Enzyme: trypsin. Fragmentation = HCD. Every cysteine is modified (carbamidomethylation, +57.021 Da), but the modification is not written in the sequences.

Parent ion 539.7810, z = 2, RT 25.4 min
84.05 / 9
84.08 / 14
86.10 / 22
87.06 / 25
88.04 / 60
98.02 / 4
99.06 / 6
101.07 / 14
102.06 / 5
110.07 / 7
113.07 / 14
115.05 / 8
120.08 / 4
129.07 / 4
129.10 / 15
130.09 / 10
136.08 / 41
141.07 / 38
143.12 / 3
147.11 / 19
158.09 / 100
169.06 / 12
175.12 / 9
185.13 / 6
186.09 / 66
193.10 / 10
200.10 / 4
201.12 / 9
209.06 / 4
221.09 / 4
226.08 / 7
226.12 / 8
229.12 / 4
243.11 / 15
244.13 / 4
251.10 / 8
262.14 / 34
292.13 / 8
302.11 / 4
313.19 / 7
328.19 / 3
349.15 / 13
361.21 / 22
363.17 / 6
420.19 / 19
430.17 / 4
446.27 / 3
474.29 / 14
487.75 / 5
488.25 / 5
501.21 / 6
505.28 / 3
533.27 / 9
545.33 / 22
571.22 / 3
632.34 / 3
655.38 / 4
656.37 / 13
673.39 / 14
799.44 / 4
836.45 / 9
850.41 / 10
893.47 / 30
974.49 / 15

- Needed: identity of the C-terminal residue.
  Residue: lysine (K).

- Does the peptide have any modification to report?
  No reportable modification.

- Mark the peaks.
  y1: 147.11
y2: 262.14
y3: 361.21
y4: 474.29
y5: 545.33
y6: 673.39
y7: 836.45
y8: 893.47
b2: 186.09
b3: 243.11
y1-H2O: 129.10
y1-NH3: 130.09
y2-H2O: 244.13
y6-H2O: 655.38
y6-NH3: 656.37
y6-H2O++: 328.19
b2-NH3: 169.06
b3-NH3: 226.08
a1: 87.06
a2: 158.09
int. AG: 129.07
int. AL: 185.13
int. GY-CO: 193.10
int. QA: 200.10
int. GY: 221.09
int. YQ: 292.13
int. QAL: 313.19
int. GYQ: 349.15
int. YQA: 363.17
int. AGYQ: 420.19
imm Q-NH3: 84.05
imm K-NH3: 84.08
imm L/I: 86.10
imm D: 88.04
imm Q: 101.07
imm Y: 136.08

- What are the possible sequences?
  NAGYQALVDK, 99%

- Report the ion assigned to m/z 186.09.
  The ion b2 accounts for m/z 186.09: the first 2 residues (NA), charge 1+.

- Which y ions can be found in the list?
  y1, y2, y3, y4, y5, y6, y7 and y8.